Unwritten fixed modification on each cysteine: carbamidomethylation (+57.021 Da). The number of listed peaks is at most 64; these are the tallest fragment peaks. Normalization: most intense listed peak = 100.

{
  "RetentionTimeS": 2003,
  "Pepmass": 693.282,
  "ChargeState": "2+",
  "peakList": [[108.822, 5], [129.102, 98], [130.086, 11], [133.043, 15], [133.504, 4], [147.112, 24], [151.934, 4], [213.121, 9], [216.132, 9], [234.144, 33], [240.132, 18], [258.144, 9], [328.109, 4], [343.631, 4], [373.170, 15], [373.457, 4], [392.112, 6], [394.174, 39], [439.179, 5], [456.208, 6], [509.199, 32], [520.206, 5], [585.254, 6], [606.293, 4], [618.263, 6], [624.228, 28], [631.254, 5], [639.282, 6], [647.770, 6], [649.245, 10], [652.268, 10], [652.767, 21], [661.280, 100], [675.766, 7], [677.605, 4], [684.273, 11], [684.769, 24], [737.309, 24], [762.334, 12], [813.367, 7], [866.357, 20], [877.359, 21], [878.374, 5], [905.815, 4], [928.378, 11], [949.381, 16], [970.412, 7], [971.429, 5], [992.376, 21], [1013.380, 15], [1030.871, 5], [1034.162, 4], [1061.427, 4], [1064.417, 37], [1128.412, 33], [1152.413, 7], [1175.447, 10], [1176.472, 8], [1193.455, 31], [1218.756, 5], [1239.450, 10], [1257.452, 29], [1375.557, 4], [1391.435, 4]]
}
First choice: KEDM[+15.9949]ELDDCSK
P(correct): 0.99
Alternatives: n/a
Modifications: oxidation on M4
Bonds covered: 10 of 10
Protein match: Sarcoplasmic/endoplasmic reticulum calcium ATPase 3 (ATP2A3, Q93084)
Order taken from the database: none
Interpreted peaks: 129.102 y1-H2O | 130.086 y1-NH3 | 133.043 imm(C(cam)) | 147.112 y1 | 216.132 y2-H2O | 234.144 y2 | 240.132 b2-H2O | 258.144 b2 | 373.170 b3 | 392.112 internal-EDM[+15.9949] | 394.174 y3 | 439.179 b7^2 | 456.208 b4-CH4SO | 509.199 y4 | 520.206 b4 | 624.228 y5 | 649.245 b5 | 661.280 parent-CH4SO^2 | 684.273 parent-H2O^2 | 684.769 parent-NH3^2 | 737.309 y6 | 762.334 b6 | 866.357 y7 | 877.359 b7 | 928.378 b8-CH4SO | 992.376 b8 | 1013.380 y8 | 1064.417 y9-CH4SO | 1128.412 y9 | 1152.413 b9 | 1175.447 b10-CH4SO | 1193.455 y10-CH4SO | 1239.450 b10 | 1257.452 y10

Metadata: The sample originates from Homo sapiens. The proteins underwent trypsin digestion. MS/MS fragmentation: HCD.